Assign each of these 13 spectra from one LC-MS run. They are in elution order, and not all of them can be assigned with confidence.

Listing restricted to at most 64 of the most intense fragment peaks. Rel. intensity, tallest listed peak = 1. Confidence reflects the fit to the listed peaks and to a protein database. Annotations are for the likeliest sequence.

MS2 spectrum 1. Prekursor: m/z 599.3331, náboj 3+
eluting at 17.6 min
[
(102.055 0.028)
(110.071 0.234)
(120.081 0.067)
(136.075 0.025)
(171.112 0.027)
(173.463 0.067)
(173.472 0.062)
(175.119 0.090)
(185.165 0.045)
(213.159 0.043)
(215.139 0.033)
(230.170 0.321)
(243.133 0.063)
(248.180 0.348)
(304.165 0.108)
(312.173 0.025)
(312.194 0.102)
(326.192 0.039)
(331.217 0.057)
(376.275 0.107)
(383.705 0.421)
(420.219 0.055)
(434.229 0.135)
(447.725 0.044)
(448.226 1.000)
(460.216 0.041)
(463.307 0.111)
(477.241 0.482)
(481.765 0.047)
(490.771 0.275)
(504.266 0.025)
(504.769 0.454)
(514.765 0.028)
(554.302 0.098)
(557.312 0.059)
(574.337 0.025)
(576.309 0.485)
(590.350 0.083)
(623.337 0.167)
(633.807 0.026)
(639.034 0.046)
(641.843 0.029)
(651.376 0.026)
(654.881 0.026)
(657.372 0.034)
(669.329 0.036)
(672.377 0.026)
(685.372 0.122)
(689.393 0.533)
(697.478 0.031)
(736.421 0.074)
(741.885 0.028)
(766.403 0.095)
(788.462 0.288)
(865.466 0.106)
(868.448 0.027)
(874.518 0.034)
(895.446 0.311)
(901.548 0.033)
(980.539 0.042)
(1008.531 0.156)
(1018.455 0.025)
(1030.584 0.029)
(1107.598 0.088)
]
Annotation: 175.12 y1 +R, 420.22 y4 +GST, 477.24 y5 +G, 576.31 y6 +V, 689.39 y7 +L, 788.46 y8 +V, 901.55 y9 +I, 1030.58 y10 +E, 651.38 b3 +(+229.16)-H(+57.02)QV, 326.19 b3^2, 766.40 b4 +D, 383.71 b4^2, 895.45 b5 +E, 448.23 b5^2, 1008.53 b6 +I, 504.77 b6^2, 1107.60 b7 +V, 554.30 b7^2, 460.22 y5-NH3, 980.54 a6, 185.17 int. IV-CO, 213.16 int. IV, 215.14 int. EI-CO, 243.13 int. EI, 102.06 imm. E, 110.07 imm. H, 230.17 whole tag
Proposed sequence: (+229.16)-H(+57.02)QVDEIVLVGGSTR [moderate, 70%]

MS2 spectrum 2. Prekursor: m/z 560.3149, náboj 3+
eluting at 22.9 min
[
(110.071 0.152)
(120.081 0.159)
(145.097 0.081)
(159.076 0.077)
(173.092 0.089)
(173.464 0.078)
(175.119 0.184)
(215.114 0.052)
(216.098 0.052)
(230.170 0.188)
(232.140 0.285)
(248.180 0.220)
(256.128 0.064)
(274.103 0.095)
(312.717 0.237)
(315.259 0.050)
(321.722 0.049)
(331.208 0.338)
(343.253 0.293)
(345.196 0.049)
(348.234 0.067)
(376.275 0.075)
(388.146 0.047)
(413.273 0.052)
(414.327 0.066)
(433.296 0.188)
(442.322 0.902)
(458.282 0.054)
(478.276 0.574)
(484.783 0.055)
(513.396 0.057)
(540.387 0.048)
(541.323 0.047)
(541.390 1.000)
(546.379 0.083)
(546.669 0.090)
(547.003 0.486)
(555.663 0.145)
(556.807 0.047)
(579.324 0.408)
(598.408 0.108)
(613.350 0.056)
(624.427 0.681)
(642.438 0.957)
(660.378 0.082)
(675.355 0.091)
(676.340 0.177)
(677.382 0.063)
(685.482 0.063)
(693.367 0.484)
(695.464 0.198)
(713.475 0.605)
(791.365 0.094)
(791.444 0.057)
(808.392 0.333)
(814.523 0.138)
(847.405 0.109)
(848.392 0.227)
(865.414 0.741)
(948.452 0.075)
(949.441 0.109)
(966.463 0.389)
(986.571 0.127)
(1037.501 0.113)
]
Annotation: 175.12 y1 +R, 232.14 y2 +G, 331.21 y3 +V, 478.28 y4 +F, 579.32 y5 +T, 693.37 y6 +N, 808.39 y7 +D, 865.41 y8 +G, 966.46 y9 +T, 1037.50 y10 +A, 343.25 b1 +(+229.16)-L, 442.32 b2 +V, 541.39 b3 +V, 642.44 b4 +T, 713.48 b5 +A, 814.52 b6 +T, 986.57 b8 +GD, 215.11 y2-NH3, 675.36 y6-H2O, 676.34 y6-NH3, 791.37 y7-NH3, 847.41 y8-H2O, 848.39 y8-NH3, 948.45 y9-H2O, 949.44 y9-NH3, 624.43 b4-H2O, 695.46 b5-H2O, 315.26 a1, 414.33 a2, 513.40 a3, 685.48 a5, 145.10 int. TA-CO, 159.08 int. TG, 173.09 int. TA, 216.10 int. NT, 274.10 int. TGD, 388.15 int. TGDN, 120.08 imm. F, 230.17 whole tag
Proposed sequence: (+229.16)-LVVTATGDNTFVGR [very strong, 99%]

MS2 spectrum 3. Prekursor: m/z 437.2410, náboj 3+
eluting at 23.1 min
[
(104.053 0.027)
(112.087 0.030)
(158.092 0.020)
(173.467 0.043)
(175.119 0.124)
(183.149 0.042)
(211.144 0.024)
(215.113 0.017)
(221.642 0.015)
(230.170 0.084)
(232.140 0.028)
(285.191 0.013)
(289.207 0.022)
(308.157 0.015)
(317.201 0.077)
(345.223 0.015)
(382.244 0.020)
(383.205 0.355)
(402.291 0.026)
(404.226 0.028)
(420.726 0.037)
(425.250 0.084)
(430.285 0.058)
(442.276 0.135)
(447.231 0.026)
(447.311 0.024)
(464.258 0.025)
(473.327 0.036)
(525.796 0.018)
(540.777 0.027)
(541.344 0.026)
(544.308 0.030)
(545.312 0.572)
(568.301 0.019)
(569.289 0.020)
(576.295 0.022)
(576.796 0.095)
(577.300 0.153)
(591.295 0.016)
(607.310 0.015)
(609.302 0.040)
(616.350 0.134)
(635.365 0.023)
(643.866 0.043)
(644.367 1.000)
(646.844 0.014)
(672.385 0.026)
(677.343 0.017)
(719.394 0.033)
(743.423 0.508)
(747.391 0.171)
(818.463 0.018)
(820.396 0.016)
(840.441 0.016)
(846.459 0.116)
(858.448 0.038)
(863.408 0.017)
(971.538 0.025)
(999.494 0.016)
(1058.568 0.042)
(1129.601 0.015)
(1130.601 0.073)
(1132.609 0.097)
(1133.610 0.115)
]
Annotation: 175.12 y1 +R, 232.14 y2 +G, 345.22 y3 +I, 442.28 y4 +P, 221.64 y4^2, 541.34 y5 +V, 672.39 y6 +M, 743.42 y7 +A, 317.20 b1 +(+229.16)-S, 430.29 b2 +I, 158.09 y1-NH3, 215.11 y2-NH3, 425.25 y4-NH3, 863.41 y8-NH3, 289.21 a1, 402.29 a2, 104.05 imm. M, 112.09 imm. R-NH3, 230.17 whole tag
Proposed sequence: (+229.16)-SIDAMVPIGR and a sodium ion in place of a proton (+21.982 Da), position not fixed by the fragments [strong, 90%]

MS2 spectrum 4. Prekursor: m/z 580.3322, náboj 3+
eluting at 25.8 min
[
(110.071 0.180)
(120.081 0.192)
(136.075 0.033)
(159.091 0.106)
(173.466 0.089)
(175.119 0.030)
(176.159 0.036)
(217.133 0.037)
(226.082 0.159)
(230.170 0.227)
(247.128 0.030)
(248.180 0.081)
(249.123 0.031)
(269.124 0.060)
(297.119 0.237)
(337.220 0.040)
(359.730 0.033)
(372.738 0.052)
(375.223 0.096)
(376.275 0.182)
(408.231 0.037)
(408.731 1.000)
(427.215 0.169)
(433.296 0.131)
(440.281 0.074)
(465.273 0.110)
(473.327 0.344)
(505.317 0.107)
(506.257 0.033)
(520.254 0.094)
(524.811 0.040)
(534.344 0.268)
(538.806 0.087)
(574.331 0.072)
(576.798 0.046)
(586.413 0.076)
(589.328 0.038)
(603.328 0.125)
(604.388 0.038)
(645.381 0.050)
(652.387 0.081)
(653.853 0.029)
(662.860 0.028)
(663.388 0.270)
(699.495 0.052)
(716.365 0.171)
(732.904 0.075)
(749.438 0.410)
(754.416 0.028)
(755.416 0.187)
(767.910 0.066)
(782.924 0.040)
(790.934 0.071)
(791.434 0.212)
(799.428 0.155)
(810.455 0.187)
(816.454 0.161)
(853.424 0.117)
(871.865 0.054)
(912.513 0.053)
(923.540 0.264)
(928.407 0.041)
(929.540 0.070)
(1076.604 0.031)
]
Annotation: none made
Proposed sequence: not identified

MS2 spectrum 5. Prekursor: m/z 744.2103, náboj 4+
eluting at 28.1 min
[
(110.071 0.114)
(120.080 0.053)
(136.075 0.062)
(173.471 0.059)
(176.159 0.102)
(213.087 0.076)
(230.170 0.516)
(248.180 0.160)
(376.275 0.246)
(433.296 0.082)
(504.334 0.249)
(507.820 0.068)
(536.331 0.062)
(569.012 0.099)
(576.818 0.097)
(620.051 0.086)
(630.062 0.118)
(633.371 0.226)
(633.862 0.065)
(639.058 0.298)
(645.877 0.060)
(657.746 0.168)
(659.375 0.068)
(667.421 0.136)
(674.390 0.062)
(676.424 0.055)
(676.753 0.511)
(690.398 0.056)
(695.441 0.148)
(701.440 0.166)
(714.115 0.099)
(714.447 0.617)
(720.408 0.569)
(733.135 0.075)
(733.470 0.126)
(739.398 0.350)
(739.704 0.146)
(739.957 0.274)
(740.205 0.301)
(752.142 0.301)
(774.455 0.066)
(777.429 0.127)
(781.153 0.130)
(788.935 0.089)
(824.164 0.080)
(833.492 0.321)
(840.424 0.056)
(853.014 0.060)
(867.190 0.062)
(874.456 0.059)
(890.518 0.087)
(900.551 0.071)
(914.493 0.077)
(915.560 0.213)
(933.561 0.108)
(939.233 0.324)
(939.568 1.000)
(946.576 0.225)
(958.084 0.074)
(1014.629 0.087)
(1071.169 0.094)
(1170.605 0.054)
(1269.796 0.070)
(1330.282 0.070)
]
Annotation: 376.28 y1 +K(+229.16), 504.33 y2 +Q, 633.37 y3 +E, 720.41 y4 +S, 833.49 y5 +L, 946.58 y6 +L, 1269.80 y9 +PLI, 1014.63 b5, 507.82 b5^2, 674.39 b7^2 +FE(+57.02), 853.01 b8^2 +K(+229.16), 569.01 b8^3, 958.08 b10^2 +PL, 639.06 b10^3, 676.75 b11^3 +I, 1071.17 b12^2 +L, 714.45 b12^3, 752.14 b13^3 +L, 781.15 b14^3 +S, 824.16 b15^3 +E, 739.70 prec-H2O^4, 739.96 prec-NH3^4, 120.08 imm. F, 230.17 whole tag, 740.21 prec-NH3^4+i
Proposed sequence: (+229.16)-AQK(+229.16)VEFE(+57.02)K(+229.16)PLILLSEQK(+229.16) [weak, 45%] or (+229.16)-AQK(+229.16)VE(+57.02)FEK(+229.16)PLILLSEQK(+229.16) [very weak, 25%]
Localization is not certain.

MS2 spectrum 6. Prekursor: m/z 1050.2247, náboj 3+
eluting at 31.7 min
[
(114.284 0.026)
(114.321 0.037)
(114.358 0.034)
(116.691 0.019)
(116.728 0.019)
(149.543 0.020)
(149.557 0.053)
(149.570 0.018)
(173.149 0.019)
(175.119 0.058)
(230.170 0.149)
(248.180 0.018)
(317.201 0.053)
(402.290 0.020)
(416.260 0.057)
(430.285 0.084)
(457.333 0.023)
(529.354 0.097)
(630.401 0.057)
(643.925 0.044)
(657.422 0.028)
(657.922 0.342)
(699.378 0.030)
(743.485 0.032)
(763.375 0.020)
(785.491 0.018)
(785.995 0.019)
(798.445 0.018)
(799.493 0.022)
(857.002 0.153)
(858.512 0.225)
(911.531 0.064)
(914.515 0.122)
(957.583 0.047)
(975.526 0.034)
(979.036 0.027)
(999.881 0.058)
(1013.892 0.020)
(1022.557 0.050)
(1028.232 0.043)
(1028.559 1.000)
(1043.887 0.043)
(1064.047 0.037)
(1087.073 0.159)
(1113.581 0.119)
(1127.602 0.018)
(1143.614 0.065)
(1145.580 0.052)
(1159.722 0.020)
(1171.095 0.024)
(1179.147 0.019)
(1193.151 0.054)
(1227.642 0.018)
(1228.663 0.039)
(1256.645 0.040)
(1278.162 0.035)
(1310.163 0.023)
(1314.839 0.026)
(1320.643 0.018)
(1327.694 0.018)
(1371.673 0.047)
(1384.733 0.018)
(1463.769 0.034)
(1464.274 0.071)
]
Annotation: 175.12 y1 +R, 416.26 y4 +AAV, 763.38 y7 +AM(+15.99)E, 975.53 y9 +LV, 1320.64 y12 +ETD, 1145.58 y18^2, 1310.16 y21^2 +TLD, 317.20 b1 +(+229.16)-S, 430.29 b2 +L, 529.35 b3 +V, 630.40 b4 +T, 743.49 b5 +L, 858.51 b6 +D, 957.58 b7 +V, 1314.84 b8 +K(+229.16), 657.92 b8^2, 799.49 b10^2 +PW, 857.00 b11^2 +D, 914.52 b12^2 +D, 979.04 b13^2 +E, 1087.07 b15^2 +TD, 1143.61 b16^2 +L, 1193.15 b17^2 +V, 1228.66 b18^2 +A, 699.38 y7-CH4SO, 798.45 y8-CH4SO, 911.53 y9-CH4SO, 1127.60 y11-CH4SO, 1256.65 y12-CH4SO, 1371.67 y13-CH4SO, 1113.58 y18-CH4SO^2, 1278.16 y21-CH4SO^2, 402.29 a2, 1028.56 prec-CH4SO^3, 1043.89 prec-H2O^3, 457.33 int. VK(+229.16), 230.17 whole tag
Proposed sequence: (+229.16)-SLVTLDVK(+229.16)PWDDETDLVAM(+15.99)EAAVR with an M+1 precursor [very strong, 99%]

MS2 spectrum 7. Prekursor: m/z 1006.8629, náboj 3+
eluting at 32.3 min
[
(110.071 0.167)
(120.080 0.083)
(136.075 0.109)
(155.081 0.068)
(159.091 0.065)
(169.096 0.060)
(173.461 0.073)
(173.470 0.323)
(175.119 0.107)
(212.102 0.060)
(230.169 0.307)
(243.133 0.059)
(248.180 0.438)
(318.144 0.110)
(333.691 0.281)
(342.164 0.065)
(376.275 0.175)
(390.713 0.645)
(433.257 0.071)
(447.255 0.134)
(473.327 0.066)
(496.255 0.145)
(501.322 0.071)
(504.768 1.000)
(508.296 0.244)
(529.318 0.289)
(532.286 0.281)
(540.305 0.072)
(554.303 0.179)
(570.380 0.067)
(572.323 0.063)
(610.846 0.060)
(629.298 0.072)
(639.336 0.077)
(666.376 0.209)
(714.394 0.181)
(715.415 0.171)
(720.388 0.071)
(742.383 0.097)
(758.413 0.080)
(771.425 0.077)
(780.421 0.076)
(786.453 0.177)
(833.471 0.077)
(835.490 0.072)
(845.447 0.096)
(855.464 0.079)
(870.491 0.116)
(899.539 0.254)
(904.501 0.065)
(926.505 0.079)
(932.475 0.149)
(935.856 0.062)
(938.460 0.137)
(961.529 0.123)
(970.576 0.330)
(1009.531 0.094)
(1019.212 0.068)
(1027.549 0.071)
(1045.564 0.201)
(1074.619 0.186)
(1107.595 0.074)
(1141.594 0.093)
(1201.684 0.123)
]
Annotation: 175.12 y1 +R, 629.30 y5, 742.38 y6 +L, 855.46 y7 +L, 926.51 y8 +A, 1027.55 y9 +T, 1141.59 y10 +N, 501.32 b3 +(+229.16)-GIT, 715.42 b5 +VN(+0.98), 786.45 b6 +A, 899.54 b7 +I, 970.58 b8 +A, 1009.53 y9-H2O, 473.33 a3, 318.14 int. PGY, 136.08 imm. Y, 230.17 whole tag
Proposed sequence: (+229.16)-GITVN(+0.98)AIAPGYIETDMNTALLNNPER with an M+1 precursor [strong, 90%]

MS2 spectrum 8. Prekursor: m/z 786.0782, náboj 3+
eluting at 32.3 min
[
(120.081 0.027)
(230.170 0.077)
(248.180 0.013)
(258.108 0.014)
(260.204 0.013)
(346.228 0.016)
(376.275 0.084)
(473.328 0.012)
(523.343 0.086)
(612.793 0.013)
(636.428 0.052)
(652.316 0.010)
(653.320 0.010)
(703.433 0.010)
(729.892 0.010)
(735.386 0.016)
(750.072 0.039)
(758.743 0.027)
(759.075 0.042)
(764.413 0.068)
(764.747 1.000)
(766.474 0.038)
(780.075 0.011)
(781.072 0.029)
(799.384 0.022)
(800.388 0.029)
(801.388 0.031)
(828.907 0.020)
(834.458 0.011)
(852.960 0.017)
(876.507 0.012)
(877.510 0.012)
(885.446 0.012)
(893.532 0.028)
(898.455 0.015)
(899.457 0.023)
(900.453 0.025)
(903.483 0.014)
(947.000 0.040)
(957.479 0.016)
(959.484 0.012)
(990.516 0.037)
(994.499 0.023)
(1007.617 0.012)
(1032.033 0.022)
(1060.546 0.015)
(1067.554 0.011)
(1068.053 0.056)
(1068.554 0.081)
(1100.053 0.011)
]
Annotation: 376.28 y1 +K(+229.16), 523.34 y2 +F, 636.43 y3 +L, 729.89 y11^2, 852.96 y13^2 +FV, 903.48 y14^2 +T, 947.00 y15^2 +S, 990.52 y16^2 +S, 652.32 b4, 799.38 b5 +F, 898.46 b6 +V, 735.39 b5-CH4SO, 834.46 b6-CH4SO, 764.75 prec-CH4SO^3, 780.08 prec-H2O^3, 120.08 imm. F, 230.17 whole tag
Proposed sequence: (+229.16)-M(+15.99)SSTFVGNSTAIQELFK(+229.16) and a sodium ion in place of a proton (+21.982 Da), position not fixed by the fragments [strong, 90%]

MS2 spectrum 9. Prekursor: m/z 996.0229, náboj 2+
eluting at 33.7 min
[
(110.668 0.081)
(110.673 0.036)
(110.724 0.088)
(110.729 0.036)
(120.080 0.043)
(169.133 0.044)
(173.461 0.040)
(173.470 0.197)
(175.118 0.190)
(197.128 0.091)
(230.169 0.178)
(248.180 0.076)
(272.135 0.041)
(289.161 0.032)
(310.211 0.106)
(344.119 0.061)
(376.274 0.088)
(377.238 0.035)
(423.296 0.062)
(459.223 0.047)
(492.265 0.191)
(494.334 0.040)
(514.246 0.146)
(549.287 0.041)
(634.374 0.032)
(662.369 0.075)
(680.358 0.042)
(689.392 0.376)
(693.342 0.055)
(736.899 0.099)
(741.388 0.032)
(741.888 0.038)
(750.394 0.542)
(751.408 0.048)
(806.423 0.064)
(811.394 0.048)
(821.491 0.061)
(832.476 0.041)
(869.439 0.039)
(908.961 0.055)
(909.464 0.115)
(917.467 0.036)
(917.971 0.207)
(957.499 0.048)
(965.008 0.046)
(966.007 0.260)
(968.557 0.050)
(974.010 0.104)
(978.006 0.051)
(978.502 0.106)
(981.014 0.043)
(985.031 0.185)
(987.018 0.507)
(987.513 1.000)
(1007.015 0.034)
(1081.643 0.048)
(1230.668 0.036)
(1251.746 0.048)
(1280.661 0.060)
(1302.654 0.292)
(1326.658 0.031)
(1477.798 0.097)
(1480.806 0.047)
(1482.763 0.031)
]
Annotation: 175.12 y1 +R, 289.16 y2 +N, 689.39 y6, 750.39 y14^2, 377.24 b1 +(+229.16)-F, 492.27 b2 +D, 549.29 b3 +G, 662.37 b4 +I, 832.48 b6 +LG, 1302.65 b10, 272.14 y2-NH3, 1482.76 y14-NH3, 741.39 y14-H2O^2, 634.37 a4, 987.02 prec-H2O^2, 987.51 prec-NH3^2, 120.08 imm. F, 230.17 whole tag, 741.89 y14-H2O^2+i
Proposed sequence: (+229.16)-FDGILGLGYDTISVNR with a sodium ion in place of a proton (+21.982 Da) (unlocalised) [strong, 90%]

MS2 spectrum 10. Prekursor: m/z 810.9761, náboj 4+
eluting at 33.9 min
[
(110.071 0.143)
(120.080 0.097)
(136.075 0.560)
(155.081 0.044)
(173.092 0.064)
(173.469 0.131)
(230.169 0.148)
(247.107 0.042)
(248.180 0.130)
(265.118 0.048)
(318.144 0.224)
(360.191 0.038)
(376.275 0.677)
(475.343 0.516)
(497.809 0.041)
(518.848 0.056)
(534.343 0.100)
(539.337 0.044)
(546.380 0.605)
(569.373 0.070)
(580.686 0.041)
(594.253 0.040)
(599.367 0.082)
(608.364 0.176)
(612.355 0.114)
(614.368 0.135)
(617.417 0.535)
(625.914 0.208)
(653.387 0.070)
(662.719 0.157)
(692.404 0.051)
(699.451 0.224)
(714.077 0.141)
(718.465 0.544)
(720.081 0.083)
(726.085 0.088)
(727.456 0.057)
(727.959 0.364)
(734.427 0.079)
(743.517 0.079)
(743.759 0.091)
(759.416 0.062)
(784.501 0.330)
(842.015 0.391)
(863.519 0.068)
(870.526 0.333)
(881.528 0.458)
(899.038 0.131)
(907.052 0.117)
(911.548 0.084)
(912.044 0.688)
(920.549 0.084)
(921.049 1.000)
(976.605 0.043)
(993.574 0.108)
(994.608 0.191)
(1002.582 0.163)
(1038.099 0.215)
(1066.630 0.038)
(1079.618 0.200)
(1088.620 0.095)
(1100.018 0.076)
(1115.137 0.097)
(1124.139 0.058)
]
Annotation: none made
Proposed sequence: no peptide assigned

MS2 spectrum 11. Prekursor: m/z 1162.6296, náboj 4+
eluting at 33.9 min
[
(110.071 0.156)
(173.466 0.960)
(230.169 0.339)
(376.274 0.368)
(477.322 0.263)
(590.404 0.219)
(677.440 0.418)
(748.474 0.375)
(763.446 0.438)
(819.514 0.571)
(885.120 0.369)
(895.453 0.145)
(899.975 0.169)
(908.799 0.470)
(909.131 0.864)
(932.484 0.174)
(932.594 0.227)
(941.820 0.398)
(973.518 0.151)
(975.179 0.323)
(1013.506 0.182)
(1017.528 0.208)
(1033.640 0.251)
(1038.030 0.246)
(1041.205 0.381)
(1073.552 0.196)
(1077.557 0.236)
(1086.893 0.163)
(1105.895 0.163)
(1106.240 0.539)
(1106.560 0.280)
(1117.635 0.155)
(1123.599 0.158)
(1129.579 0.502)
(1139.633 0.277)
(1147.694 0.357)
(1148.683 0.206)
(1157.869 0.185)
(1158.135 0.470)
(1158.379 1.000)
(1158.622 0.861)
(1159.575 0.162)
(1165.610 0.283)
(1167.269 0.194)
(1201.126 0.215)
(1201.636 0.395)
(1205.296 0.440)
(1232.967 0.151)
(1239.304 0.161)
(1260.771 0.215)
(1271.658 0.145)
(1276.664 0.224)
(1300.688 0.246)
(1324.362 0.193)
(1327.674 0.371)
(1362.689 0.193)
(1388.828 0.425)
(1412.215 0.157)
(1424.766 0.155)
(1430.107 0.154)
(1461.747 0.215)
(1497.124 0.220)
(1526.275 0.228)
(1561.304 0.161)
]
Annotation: 376.27 y1 +K(+229.16), 477.32 y2 +T, 590.40 y3 +L, 677.44 y4 +S, 748.47 y5 +A, 819.51 y6 +A, 932.59 y7 +L, 1033.64 y8 +T, 1147.69 y9 +N, 1260.77 y10 +L, 1388.83 y12 +GA, 763.45 y13^2 +H, 1424.77 y26^2, 1139.63 y29^3 +PNK(+229.16), 895.45 b6, 1159.58 b8 +YT, 899.98 b12^2, 973.52 b13^2 +F, 1038.03 b14^2 +E, 1073.55 b15^2 +A, 1165.61 b17^2 +LA, 1201.13 b18^2 +A, 885.12 b20^3 +HD, 1362.69 b21^2 +A, 908.80 b21^3, 1412.22 b22^2 +V, 941.82 b22^3, 1461.75 b23^2 +V, 1017.53 b24^3 +Q, 1561.30 b25^2 +A, 1041.21 b25^3, 1086.89 b26^3 +H, 1105.90 b27^3 +G, 1129.58 b28^3 +A, 1167.27 b29^3 +L, 1205.30 b30^3 +N, 1276.66 b32^3 +TL, 1157.87 prec-H2O^4, 1158.14 prec-NH3^4, 110.07 imm. H, 230.17 whole tag, 909.13 b21^3+i, 1158.38 prec-NH3^4+i, 1158.62 prec-NH3^4+2i, 1201.64 b18^2+i
Proposed sequence: (+229.16)-MTGTQFYTAPNK(+229.16)FEALAAHDAVVQAHGALNTLAASLTK(+229.16) with an M+1 precursor [very strong, 98%]

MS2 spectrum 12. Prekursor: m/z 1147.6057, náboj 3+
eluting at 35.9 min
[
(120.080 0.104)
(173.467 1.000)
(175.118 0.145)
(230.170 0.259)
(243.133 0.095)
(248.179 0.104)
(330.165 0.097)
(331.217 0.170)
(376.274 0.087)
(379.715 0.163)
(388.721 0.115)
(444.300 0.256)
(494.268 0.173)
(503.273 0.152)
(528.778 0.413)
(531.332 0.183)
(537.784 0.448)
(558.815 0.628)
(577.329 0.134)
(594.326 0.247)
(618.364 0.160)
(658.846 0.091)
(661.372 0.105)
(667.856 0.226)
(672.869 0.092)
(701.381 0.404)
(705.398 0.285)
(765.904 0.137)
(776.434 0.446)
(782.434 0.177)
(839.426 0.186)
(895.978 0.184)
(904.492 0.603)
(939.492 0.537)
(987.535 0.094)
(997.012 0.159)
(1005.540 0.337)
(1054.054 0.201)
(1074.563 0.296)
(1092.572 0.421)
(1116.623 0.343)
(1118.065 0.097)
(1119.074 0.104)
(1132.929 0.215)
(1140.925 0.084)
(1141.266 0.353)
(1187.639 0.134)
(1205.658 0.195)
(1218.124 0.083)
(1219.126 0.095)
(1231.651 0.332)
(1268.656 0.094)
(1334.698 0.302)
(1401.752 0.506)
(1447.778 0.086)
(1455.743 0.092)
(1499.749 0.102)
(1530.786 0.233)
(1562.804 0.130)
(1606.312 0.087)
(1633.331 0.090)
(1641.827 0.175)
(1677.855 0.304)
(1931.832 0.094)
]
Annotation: 175.12 y1 +R, 331.22 b1 +(+229.16)-T, 444.30 b2 +L, 531.33 b3 +S, 618.36 b4 +S, 705.40 b5 +S, 776.43 b6 +A, 904.49 b7 +Q, 1005.54 b8 +T, 1092.57 b9 +S, 1205.66 b10 +I, 1334.70 b11 +E, 1447.78 b12 +I, 1562.80 b13 +D, 987.54 b8-H2O, 1074.56 b9-H2O, 1187.64 b10-H2O, 330.17 int. SIE, 120.08 imm. F, 230.17 whole tag
Proposed sequence: (+229.16)-TLSSSAQTSIEIDSLFEGIDFYTSITRAR with an M+3 precursor [strong, 90%]

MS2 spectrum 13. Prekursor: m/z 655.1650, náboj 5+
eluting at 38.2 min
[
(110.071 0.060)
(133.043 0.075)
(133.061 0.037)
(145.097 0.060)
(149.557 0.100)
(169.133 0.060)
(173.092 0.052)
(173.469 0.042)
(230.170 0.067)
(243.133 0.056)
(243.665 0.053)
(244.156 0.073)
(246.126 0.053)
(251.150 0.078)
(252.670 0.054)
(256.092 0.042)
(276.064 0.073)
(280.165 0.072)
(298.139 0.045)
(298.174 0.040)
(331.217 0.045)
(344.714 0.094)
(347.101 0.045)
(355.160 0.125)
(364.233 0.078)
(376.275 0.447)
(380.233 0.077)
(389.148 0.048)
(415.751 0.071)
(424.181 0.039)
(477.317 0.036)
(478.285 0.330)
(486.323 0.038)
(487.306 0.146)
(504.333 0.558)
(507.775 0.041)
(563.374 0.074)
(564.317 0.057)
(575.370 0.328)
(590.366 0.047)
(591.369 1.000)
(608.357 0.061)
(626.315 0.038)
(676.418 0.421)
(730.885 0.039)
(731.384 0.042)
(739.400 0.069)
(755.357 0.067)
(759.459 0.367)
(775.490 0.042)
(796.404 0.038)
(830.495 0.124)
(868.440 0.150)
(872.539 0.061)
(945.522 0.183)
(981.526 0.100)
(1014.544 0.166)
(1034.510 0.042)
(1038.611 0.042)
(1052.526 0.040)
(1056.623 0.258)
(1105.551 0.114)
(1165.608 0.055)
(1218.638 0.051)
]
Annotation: 376.28 y1 +K(+229.16), 504.33 y2 +Q, 252.67 y2^2, 575.37 y3 +A, 676.42 y4 +T, 775.49 y5 +V, 872.54 y6 +P, 1056.62 y8 +PS, 331.22 b1 +(+229.16)-T, 478.29 b2 +F, 591.37 b3 +L, 759.46 b5 +PA, 830.50 b6 +A, 945.52 b7 +D, 1105.55 b8 +C(+57.02), 1218.64 b9 +L, 486.32 y2-H2O, 487.31 y2-NH3, 244.16 y2-NH3^2, 1038.61 y8-H2O, 563.37 a3, 145.10 int. TA-CO, 173.09 int. TA, 243.13 int. LE, 251.15 int. LH, 276.06 int. DC(+57.02), 280.17 int. LPS-H2O, 298.17 int. LPS, 347.10 int. ADC(+57.02), 355.16 int. PAAD, 364.23 int. ILH, 389.15 int. DC(+57.02)L, 477.32 int. ILHL, 110.07 imm. H, 133.04 imm. C(cam), 230.17 whole tag
Proposed sequence: (+229.16)-TFLPAADC(+57.02)LLEMM(+15.99)ILHLPSPVTAQK(+229.16) with an M+1 precursor [moderate, 70%] or (+229.16)-TFLPAADC(+57.02)LLEM(+15.99)MILHLPSPVTAQK(+229.16) with an M+1 precursor [very weak, 15%]
Localization is not certain.

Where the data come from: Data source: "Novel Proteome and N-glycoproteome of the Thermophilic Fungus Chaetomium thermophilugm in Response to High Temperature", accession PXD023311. In terms of species, the sample is from Thermochaetoides thermophila. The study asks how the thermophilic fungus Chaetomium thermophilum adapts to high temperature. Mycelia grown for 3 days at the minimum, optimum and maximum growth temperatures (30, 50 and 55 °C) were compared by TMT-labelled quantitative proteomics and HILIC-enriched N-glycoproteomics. Sample conditions: strain: CGMCC 3.17990; material: mycelium; medium: CCM medium; time: 3 days growth; temperature: 30, 50 and 55 °C mixed in one TMT set; fraction: 15. Protease for the digest: trypsin. Acquired on Q Exactive Plus with HCD.